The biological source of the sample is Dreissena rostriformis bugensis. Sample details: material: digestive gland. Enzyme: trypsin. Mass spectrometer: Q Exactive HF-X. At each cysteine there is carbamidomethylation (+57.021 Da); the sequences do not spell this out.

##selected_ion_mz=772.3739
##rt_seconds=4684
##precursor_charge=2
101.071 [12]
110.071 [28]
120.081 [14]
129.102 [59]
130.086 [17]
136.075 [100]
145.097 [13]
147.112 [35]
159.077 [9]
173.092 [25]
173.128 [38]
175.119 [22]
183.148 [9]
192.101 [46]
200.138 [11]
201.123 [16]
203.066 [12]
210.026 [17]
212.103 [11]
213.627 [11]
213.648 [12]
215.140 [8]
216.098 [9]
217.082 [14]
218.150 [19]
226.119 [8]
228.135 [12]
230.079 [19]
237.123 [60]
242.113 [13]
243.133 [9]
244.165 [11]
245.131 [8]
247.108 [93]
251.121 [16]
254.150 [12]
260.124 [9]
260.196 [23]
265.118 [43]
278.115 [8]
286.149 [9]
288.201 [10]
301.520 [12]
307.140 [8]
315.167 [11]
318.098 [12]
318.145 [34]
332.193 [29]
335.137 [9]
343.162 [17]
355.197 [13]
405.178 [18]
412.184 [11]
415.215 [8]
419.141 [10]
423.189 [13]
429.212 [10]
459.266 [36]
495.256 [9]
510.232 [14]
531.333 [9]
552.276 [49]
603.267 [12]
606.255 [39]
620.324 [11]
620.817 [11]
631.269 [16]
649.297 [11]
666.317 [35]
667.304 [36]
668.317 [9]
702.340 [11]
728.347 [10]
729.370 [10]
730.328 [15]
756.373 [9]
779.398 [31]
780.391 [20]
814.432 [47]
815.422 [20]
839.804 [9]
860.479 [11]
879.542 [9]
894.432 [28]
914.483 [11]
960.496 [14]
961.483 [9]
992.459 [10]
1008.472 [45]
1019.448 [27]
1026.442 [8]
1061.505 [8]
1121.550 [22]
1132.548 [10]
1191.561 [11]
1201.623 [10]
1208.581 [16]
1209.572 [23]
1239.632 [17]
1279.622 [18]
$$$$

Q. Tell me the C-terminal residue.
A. K, lysine.

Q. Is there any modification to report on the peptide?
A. Nope.

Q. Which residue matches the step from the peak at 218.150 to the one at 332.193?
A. They sit 114.043 apart, and that matches asparagine (N) (residue mass 114.043).

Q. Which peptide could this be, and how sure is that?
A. YTASLNDLNGYNAK [0.99]

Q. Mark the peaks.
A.
129.102,y1-H2O
130.086,y1-NH3
136.075,imm. Y
145.097,int. TA-CO
147.112,y1
159.077,int. AS
173.092,int. TA
200.138,y2-H2O
201.123,y2-NH3
218.150,y2
228.135,int. LN
237.123,a2
242.113,int. TAS-H2O
247.108,b2-H2O
260.124,int. TAS
265.118,b2
278.115,int. YN
315.167,y3-NH3
318.145,b3-H2O
332.193,y3
335.137,int. NGY
343.162,int. LND
405.178,b4-H2O
423.189,b4
495.256,y4
552.276,y5
649.297,y6-NH3
666.317,y6
779.398,y7
894.432,y8
992.459,b9
1008.472,y9
1121.550,y10
1191.561,y11-NH3
1208.581,y11
1279.622,y12